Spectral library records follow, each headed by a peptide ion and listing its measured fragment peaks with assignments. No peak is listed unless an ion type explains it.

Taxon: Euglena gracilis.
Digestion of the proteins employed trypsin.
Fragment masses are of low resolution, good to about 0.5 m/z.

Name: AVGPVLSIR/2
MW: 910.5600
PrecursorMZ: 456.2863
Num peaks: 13
375.2 12 y_3
376.2 4 y_3 13C
424.2 2 b_5
471.3 3 y_4-NH3
488.3 37 y_4
489.3 11 y_4 13C
569.3 2 y_5-H2O
587.4 27 y_5
588.4 2 y_5 13C
667.4 2 y_6-NH3
684.4 7 y_6
724.4 5 y_7-NH3
741.4 100 y_7
Est. probability: 99%

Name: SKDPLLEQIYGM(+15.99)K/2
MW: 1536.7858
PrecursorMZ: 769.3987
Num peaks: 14
216.1 21 b_2
314.1 21 b_3-NH3
331.1 78 b_3
514.2 26 y_4
604.3 47 y_10++
627.3 45 y_5
654.4 56 b_6
661.8 31 y_11++
783.4 21 b_7
884.4 100 y_7
911.5 23 b_8
997.5 27 y_8
1207.6 33 y_10
1208.6 20 y_10 13C
Est. probability: 99%

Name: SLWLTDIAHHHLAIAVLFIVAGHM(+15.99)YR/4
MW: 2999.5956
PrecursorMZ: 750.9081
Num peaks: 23
375.6 24 y_6++
387.2 89 b_3
425.2 24 y_7++
500.3 21 b_4
679.3 92 y_5
680.3 32 y_5 13C
696.9 44 y_12++
701.4 22 y_18+++
753.4 23 y_13++
801.1 20 y_21+++
805.4 26 b_14++
834.8 100 y_22+++
845.5 22 y_15++
849.4 94 y_7
872.5 68 y_23+++ or a_8
890.5 51 b_16++
914.5 22 y_16++
934.5 31 y_24+++
947.0 64 b_17++
962.5 66 y_8
1020.6 30 b_18++
1109.6 68 y_9
1110.5 18 y_9 13C
Est. probability: 99%